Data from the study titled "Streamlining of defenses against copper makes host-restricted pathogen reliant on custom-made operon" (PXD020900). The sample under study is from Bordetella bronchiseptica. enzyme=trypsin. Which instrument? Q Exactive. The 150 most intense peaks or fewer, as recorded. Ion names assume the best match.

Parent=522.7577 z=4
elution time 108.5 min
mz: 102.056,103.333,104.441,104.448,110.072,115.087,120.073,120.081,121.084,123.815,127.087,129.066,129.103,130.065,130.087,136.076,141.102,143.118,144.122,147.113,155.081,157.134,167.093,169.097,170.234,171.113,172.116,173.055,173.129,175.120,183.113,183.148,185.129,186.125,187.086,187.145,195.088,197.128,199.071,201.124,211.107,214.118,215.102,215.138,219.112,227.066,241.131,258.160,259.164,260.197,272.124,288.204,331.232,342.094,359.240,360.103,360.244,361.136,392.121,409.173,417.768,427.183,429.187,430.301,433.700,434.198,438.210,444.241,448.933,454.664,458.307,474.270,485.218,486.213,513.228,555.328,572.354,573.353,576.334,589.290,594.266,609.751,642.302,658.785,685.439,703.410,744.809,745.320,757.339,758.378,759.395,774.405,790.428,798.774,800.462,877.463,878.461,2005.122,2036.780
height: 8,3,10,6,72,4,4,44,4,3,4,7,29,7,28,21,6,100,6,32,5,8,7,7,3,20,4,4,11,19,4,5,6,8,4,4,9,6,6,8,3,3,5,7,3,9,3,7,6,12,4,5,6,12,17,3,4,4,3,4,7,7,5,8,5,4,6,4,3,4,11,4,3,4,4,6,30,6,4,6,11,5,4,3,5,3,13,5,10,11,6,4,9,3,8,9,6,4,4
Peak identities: 147.11 is y1 +K | 260.20 is y2 +I | 331.23 is y3 +A | 430.30 is y4 +V | 703.41 is y7 +GTD | 790.43 is y8 +S | 877.46 is y9 +S | 171.11 is b2 +AV | 129.10 is y1-H2O | 130.09 is y1-NH3 | 143.12 is a2 | 129.07 is GA internal | 157.13 is AI-CO internal | 167.09 is GH-CO internal | 173.06 is DG internal | 185.13 is AI internal | 195.09 is GH internal | 214.12 is GVG internal | 215.10 is VD internal | 272.12 is VDG internal | 361.14 is SGTD internal | 429.19 is HGAY internal | 110.07 is immonium H | 120.08 is immonium F | 136.08 is immonium Y | 121.08 is immonium F 13C | 144.12 is a2 13C | 172.12 is b2 13C | 878.46 is y9 13C
Proposed peptide: AVDGVGHGAYHFSSGTDVAIK
Match confidence: 90%
Runners-up: n/a
Chemical formula: C92H138N26O30
Matched intensity: 52%
Backbone bonds with an ion: 8 of 20
From protein: NAD(P)H-binding protein, PF13460 family (L490_4995, A0ABR4RFM6)
Location: 214-234
Order not shown by the fragments: A1-V2, D3-F12, G15-D17